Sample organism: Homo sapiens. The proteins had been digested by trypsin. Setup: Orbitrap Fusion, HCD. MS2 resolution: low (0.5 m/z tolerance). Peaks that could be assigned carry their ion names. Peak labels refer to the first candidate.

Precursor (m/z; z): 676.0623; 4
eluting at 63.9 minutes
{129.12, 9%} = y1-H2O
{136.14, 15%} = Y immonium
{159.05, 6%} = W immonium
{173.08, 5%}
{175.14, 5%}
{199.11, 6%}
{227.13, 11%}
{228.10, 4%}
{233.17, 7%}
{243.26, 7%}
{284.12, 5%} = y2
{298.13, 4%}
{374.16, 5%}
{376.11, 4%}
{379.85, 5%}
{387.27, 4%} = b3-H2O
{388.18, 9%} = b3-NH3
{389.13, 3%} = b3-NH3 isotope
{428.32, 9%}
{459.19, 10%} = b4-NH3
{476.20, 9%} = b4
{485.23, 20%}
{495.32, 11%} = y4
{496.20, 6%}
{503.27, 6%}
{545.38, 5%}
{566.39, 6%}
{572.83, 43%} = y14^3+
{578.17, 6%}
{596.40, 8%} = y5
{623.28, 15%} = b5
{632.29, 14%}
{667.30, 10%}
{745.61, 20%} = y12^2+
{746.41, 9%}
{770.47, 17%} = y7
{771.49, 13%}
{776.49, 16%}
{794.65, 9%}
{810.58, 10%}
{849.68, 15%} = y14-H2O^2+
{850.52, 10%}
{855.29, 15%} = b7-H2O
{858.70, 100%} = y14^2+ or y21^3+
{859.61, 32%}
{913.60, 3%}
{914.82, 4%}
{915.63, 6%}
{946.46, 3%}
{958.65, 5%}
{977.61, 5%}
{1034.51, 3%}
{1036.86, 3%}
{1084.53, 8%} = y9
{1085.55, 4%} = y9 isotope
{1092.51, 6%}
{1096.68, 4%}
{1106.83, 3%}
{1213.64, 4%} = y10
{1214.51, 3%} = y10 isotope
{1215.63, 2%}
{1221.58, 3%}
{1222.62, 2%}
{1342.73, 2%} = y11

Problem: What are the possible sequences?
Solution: QEM[Oxidation]AFYSLPEFEEWKSSTPNHK - high, 99%

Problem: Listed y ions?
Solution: y2, y4, y5, y7, y9, y10, y11, y12 and y14.

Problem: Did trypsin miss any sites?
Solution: Missed sites: 1, after K15.

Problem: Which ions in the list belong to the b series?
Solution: b4 and b5.